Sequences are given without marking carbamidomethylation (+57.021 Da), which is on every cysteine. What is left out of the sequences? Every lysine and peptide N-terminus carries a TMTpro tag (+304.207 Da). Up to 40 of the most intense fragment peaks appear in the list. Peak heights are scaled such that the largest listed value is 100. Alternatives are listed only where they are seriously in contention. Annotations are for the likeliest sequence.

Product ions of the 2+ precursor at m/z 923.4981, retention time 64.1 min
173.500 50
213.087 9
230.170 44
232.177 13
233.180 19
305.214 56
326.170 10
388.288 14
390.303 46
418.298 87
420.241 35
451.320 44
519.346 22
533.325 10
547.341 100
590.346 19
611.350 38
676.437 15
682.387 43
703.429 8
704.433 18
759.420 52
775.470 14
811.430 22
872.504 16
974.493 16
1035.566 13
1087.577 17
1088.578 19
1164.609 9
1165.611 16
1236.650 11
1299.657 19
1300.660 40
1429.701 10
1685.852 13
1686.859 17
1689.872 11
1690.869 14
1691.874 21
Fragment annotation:
451.32 → y1
611.35 → y2
682.39 → y3
811.43 → y4
974.49 → y5
1087.58 → y6
1299.66 → y8
418.30 → b1
547.34 → b2
759.42 → b4
872.50 → b5
1035.57 → b6
1164.61 → b7
390.30 → a1
519.35 → a2
213.09 → internal PD
326.17 → internal PDL
305.21 → whole tag
1088.58 → y6 13C
Best hit: LEPDLYEACK (secure)
Modifications: only the fixed ones; Elemental formula: C70[13C]14H134N14[15N]4O25S; Monoisotopic mass: 1844.9839 Da; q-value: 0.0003; From protein: Golgi apparatus protein 1 (Glg1, Q62638); Position in protein: 810-819; Neutral mass: 1844.982 Da; Order taken from the database: P3-D4

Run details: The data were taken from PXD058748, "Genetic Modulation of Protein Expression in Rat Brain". Species sampled: Rattus norvegicus. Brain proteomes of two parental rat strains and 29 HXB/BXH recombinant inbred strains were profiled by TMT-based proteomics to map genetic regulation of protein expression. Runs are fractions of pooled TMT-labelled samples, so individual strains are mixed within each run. Experimental condition: material: whole brain. Cleavage enzyme: trypsin. Acquisition details: instrument Orbitrap Fusion, fragmentation HCD.